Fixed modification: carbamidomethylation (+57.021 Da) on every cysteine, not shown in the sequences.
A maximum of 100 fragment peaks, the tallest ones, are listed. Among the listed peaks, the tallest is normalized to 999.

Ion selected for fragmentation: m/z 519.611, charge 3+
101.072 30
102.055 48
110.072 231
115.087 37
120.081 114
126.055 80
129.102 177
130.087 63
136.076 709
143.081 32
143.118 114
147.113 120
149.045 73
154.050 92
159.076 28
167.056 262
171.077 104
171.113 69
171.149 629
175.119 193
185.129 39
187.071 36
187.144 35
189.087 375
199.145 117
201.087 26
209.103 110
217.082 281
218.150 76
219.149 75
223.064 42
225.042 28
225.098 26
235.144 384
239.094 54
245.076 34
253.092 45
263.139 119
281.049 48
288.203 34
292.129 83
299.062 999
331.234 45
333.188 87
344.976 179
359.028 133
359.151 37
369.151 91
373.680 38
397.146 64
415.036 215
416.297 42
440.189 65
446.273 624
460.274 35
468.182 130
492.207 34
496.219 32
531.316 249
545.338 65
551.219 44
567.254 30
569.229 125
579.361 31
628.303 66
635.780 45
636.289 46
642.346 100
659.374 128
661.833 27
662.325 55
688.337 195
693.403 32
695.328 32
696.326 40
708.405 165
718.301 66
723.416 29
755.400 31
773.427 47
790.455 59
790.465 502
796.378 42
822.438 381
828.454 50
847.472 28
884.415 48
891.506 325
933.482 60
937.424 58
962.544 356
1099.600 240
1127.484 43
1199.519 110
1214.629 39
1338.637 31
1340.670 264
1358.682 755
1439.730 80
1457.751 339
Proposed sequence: VVGSDHATPNYKLR - 99%
Elemental formula: C68H109N21O21 | Theoretical neutral mass: 1555.8107 Da | Intensity explained: 34% | Backbone bonds with an ion: 12 of 13 | Protein: Acetyl-CoA carboxylase, putative (Tb08.10K10.720, Q57YR7) | Location: 824-837 | Observed mass: 1555.811 Da
Peak identities:
* 110.072 = H immonium
* 136.076 = Y immonium
* 171.149 = a2
* 175.119 = y1
* 199.145 = b2
* 288.203 = y2
* 397.146 = int. GSDH
* 416.297 = y3
* 579.361 = y4
* 693.403 = y5
* 773.427 = y6-17
* 790.455 = y6
* 891.506 = y7
* 962.544 = y8
* 1099.600 = y9
* 1214.629 = y10
* 1340.670 = y12-18
* 1358.682 = y12
* 1439.730 = y13-18
* 1457.751 = y13

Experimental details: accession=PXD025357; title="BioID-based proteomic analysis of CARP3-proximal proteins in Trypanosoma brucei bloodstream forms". The sample was taken from Trypanosoma brucei. Experimental condition: material: cells; time: bloodstream form. Enzyme: trypsin. The measurements were made on Q Exactive. Fragment m/z values are singly charged equivalents where a charge could be assigned, and as recorded otherwise.